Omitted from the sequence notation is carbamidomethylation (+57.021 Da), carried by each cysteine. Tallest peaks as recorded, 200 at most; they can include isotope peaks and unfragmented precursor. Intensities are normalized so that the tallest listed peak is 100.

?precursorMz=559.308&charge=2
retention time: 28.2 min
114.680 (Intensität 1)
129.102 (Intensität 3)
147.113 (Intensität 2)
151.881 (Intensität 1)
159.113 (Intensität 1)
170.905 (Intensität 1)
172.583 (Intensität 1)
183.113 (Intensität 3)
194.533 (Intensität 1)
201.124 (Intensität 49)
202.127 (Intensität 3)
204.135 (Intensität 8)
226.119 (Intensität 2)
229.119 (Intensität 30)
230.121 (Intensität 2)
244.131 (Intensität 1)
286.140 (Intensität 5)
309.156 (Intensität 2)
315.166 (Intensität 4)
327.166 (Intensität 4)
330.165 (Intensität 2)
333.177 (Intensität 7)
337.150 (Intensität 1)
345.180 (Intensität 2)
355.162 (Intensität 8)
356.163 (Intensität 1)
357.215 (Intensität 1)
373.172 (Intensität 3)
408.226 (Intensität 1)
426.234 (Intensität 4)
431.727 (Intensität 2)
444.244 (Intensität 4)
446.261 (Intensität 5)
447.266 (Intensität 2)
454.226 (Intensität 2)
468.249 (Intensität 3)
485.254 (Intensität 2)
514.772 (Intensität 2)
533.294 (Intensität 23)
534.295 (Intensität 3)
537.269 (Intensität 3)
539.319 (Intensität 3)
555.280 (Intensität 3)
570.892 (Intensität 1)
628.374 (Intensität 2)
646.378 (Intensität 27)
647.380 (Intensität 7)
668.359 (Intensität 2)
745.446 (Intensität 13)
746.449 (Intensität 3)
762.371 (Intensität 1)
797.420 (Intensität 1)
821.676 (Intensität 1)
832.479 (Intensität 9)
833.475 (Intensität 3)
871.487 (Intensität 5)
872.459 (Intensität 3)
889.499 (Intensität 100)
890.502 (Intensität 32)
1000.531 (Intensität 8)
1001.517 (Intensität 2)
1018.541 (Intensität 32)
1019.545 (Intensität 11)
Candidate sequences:
1. VEGSVLSLEGK [confident, 99%]
Mods: none
Formula: C48H84N12O18
Calculated mass: 1116.6027 Da
Backbone bonds with an ion: 10 of 10
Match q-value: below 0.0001
Protein match: Proteasome subunit beta (prcB, A0A0D8FX72)
Peak assignments:
mz,ion
889.499,y9
201.124,a2
890.502,y9+i
1018.541,y10
229.119,b2
646.378,y6
533.294,y5
745.446,y7
1019.545,y10+i
832.479,y8
1000.531,y10-H2O
204.135,y2
355.162,b4-H2O
647.380,y6+i
333.177,y3
871.487,y9-H2O
446.261,y4
286.140,b3
315.166,y3-H2O
202.127,a2+i
534.295,y5+i
373.172,b4
833.475,y8+i
746.449,y7+i
129.102,y1-H2O
226.119,internal GSV-H2O
628.374,y6-H2O
1001.517,y10-NH3
454.226,b5-H2O
230.121,b2+i
330.165,internal SLE
147.113,y1
447.266,y4+i
345.180,a4
408.226,y8-NH3(2+)
244.131,internal GSV
356.163,b4-H2O+i
357.215,internal GSVL

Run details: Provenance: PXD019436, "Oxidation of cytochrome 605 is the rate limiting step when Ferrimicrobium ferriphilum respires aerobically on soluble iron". Origin (species): Ferrimicrobium acidiphilum DSM 19497. Experimental condition: strain: DSM 19497; material: cells. Digest: trypsin. Instrument: Orbitrap Fusion, HCD.